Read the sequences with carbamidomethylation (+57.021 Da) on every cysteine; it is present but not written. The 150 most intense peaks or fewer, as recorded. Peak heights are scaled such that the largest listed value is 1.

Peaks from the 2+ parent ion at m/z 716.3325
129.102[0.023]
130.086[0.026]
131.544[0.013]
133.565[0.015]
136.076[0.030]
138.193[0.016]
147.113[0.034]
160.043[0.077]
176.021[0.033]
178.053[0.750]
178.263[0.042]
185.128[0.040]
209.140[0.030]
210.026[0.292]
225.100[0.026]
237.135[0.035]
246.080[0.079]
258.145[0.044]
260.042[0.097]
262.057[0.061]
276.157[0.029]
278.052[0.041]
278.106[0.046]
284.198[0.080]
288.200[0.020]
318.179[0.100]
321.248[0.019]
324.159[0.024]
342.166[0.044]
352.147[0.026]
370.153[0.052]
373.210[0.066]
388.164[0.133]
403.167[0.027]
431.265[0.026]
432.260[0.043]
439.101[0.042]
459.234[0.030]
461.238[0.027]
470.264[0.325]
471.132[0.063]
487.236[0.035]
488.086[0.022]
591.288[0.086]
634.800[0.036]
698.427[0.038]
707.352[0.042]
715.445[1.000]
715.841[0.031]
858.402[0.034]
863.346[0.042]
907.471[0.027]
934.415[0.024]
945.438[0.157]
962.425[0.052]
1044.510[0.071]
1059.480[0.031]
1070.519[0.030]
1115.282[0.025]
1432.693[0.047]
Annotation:
mz,ion
147.113,y1 +K
276.157,y2 +E
373.210,y3 +P
470.264,y4 +P
858.402,y7 +ECV
945.438,y8 +S
1044.510,y9 +V
591.288,y10++ +H
634.800,y11++ +S
388.164,b3 +YSH
487.236,b4 +V
863.346,b7 +SEC
129.102,y1-H2O
130.086,y1-NH3
258.145,y2-H2O
370.153,b3-H2O
459.234,a4
324.159,internal-PPE
136.076,imm(Y)
Possible peptides:
#1 YSHVSECVPPEK (confidence 99%)
Theoretical neutral mass: 1430.6500 Da; Precursor error: +0.3 ppm; Explained intensity: 26%; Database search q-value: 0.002; Protein match: Protein RRP5 homolog (Pdcd11, Q6NS46); Order not fixed by the main ion series: E6-C7

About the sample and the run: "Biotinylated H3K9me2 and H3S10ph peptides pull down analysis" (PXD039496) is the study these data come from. The sample comes from Mus musculus. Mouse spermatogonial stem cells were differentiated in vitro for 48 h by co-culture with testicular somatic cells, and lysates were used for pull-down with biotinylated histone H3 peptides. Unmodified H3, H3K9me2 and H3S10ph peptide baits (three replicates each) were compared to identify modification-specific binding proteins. Experimental condition: strain: EGFP-SSC cell line; material: spermatogonial stem cell lysate; treatment: H3S10ph peptide bait; time: 48 h differentiation co-culture; extract: biotin-streptavidin peptide pull-down, on-bead digest. Protease for the digest: trypsin. Note that the instrument was Orbitrap Fusion Lumos. Peaks come from MaxQuant's processed lists, in which most multiply charged fragments are given as 1+.